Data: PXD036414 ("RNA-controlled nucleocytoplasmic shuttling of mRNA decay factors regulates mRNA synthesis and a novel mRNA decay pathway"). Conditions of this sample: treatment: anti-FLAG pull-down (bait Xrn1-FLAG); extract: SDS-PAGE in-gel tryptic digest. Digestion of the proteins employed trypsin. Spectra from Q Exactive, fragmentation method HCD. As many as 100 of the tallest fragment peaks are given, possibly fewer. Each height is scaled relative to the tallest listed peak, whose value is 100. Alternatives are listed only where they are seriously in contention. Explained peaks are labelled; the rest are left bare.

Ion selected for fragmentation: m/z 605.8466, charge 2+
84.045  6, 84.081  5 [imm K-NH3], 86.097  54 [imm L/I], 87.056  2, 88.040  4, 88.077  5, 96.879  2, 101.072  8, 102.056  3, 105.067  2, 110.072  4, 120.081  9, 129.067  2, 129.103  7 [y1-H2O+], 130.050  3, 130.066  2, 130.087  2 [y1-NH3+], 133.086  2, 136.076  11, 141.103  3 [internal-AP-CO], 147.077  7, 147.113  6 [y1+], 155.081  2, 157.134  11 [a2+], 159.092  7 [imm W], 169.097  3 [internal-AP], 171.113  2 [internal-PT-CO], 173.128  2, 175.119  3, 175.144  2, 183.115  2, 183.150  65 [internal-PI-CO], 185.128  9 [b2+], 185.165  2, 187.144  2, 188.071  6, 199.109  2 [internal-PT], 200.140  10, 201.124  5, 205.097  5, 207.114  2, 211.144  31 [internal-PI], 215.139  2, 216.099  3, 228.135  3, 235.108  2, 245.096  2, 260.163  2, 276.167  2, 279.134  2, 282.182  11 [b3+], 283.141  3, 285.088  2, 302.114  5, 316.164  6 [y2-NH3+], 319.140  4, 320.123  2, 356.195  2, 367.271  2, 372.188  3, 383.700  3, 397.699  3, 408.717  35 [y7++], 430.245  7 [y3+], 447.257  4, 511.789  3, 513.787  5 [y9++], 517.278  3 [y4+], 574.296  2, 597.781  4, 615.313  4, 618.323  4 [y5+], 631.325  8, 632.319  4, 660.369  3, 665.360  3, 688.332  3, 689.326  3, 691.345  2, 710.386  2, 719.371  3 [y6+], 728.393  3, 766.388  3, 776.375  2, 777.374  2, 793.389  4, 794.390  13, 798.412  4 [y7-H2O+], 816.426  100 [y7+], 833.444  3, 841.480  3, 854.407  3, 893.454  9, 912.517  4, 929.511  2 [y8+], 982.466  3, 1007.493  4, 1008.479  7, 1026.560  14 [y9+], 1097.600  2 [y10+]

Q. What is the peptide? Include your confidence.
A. LAPIPTTSPWK 0.99

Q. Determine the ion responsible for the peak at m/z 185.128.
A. That peak, m/z 185.128, is b2+: the first 2 residues (LA), charge 1+.

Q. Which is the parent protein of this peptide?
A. Protein SLF1 (SLF1, Q12034), residues 29 to 39.

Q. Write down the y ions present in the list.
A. y1, y3, y4, y5, y6, y7, y8, y9 and y10.

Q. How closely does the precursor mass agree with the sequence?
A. Theoretical m/z 605.8452; mass error +2.4 ppm.